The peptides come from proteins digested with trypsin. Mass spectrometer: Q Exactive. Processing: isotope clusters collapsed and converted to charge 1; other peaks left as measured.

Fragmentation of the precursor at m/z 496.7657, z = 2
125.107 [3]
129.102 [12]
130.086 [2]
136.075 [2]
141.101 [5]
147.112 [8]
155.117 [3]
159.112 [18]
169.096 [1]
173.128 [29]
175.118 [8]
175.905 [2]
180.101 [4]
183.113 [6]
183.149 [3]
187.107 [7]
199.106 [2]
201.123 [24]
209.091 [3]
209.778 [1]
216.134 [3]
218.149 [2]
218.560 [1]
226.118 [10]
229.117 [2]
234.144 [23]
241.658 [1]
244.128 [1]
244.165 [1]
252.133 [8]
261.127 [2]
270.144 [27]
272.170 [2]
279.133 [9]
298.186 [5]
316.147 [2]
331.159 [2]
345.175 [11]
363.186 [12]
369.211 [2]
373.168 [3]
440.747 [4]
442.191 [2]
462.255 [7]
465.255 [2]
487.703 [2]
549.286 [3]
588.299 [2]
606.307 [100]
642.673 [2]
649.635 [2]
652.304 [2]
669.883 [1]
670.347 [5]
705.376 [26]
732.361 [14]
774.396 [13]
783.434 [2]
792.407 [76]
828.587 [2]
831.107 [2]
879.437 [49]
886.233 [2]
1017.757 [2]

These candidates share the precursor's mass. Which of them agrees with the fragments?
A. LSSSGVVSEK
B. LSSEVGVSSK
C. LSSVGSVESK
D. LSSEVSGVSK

C
b and y ions with a match: 7 for A, 6 for B, 10 for C and 6 for D.

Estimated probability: 0.99
Marked peaks: y1-H2O (129.102), y1-NH3 (130.086), y1 (147.112), SV-CO internal (159.112), SV-H2O internal (169.096), a2 (173.128), b2-H2O (183.113), SV internal (187.107), b2 (201.123), y2-H2O (216.134), SVG-H2O internal (226.118), VE internal (229.117), y2 (234.144), SVG internal (244.128), b3-H2O (270.144), SVE internal (316.147), SSVG internal (331.159), y3-H2O (345.175), y3 (363.186), b4-H2O (369.211), GSVE internal (373.168), y4 (462.255), y5 (549.286), y6-H2O (588.299), y6 (606.307), y7 (705.376), y8-H2O (774.396), y8 (792.407), y9 (879.437)